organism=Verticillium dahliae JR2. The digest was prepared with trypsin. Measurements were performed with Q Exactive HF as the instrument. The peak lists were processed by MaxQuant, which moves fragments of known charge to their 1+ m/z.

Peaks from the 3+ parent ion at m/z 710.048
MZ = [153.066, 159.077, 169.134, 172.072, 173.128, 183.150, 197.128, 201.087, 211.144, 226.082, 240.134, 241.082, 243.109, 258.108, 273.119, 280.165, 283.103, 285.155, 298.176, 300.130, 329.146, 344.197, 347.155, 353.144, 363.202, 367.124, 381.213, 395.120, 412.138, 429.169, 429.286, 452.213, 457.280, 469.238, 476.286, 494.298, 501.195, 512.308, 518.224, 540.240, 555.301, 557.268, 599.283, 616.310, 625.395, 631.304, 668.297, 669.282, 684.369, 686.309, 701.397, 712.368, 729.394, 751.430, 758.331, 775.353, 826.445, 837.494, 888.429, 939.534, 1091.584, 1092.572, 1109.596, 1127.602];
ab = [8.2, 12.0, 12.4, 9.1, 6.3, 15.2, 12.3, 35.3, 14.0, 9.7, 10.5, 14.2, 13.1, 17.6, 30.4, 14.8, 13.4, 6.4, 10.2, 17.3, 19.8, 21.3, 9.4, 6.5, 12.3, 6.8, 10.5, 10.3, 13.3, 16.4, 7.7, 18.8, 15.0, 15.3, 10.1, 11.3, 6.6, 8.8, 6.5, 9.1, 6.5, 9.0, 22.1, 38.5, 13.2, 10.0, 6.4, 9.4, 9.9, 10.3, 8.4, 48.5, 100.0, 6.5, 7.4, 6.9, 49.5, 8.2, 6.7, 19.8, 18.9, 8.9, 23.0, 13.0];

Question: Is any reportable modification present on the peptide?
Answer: No modification to report.

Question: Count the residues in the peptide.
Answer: The peptide has 21 residues.

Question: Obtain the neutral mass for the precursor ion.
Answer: Subtract 1.00728 from the m/z and multiply the result by 3: 2127.122 Da.

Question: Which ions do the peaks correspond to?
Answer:
mz,ion
347.155,y3
518.224,y5
631.304,y6
775.353,y8
888.429,y9
159.077,b2
273.119,b3
469.238,b5
616.310,b6
729.394,b7
826.445,b8
939.534,b9
1127.602,b11
201.087,y2-H2O
329.146,y3-H2O
501.195,y5-NH3
758.331,y8-NH3
353.144,b4-NH3
452.213,b5-NH3
599.283,b6-NH3
712.368,b7-NH3
1109.596,b11-H2O
701.397,a7
169.134,PV-CO internal
172.072,GN internal
183.150,LP-CO internal
197.128,PV internal
211.144,LP internal
243.109,NQ internal
258.108,QE internal
280.165,PIS-H2O internal
285.155,IGN internal
298.176,PIS internal
300.130,GNQ internal
344.197,PVF internal
429.169,GNQE internal
457.280,PVFL internal
512.308,PISTL internal
625.395,PISTLL internal

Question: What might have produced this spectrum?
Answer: TGNPVFLPISTLLGSIGNQEA (prob. 0.99)

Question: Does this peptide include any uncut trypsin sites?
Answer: None were missed.